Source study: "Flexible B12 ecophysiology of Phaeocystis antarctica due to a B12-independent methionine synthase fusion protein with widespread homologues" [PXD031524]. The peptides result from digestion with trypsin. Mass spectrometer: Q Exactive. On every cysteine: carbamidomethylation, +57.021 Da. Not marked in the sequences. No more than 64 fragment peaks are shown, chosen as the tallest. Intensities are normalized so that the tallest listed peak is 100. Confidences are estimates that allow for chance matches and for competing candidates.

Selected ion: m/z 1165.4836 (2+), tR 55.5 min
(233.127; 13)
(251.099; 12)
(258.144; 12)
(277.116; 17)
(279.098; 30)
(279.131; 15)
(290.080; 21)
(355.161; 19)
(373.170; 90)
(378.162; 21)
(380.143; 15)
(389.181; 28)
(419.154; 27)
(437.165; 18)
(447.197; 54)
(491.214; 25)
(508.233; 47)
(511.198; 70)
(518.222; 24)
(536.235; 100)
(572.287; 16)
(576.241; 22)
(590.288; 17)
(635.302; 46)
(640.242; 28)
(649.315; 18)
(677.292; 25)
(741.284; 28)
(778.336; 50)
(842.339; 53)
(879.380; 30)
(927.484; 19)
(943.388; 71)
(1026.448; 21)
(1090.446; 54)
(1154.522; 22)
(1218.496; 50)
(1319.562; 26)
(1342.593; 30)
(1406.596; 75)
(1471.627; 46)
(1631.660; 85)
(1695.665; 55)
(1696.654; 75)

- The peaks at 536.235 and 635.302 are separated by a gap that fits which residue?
  The gap is 99.067, which matches valine (V), residue mass 99.068.

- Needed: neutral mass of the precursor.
  The expression (m/z − 1.00728) × 2 evaluates to 2328.953 Da.

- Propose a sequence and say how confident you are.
  TGVDYVCESTGAFTTTEGCM(+15.99)K
P(correct): 99%
Next best: none

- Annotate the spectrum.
  b3 258.144 | y2-NH3 277.116 | internal DY 279.098 | internal CE 290.080 | b4-H2O 355.161 | b4 373.170 | y4 511.198 | b5-H2O 518.222 | b5 536.235 | y5-CH4SO 576.241 | b6 635.302 | y5 640.242 | y6-CH4SO 677.292 | y6 741.284 | y7-CH4SO 778.336 | y7 842.339 | y8 943.388 | y9-CH4SO 1026.448 | y9 1090.446 | y11 1218.496 | y12 1319.562 | y13-CH4SO 1342.593 | y13 1406.596 | y14-CH4SO 1471.627 | y15-CH4SO 1631.660 | y15 1695.665 | y15 isotope 1696.654

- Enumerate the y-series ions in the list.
  y4, y5, y6, y7, y8, y9, y11, y12, y13 and y15.

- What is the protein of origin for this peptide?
  Glyceraldehyde-3-phosphate dehydrogenase (PANT1444_LOCUS10262, A0A7S0EMD8), residues 111 to 131.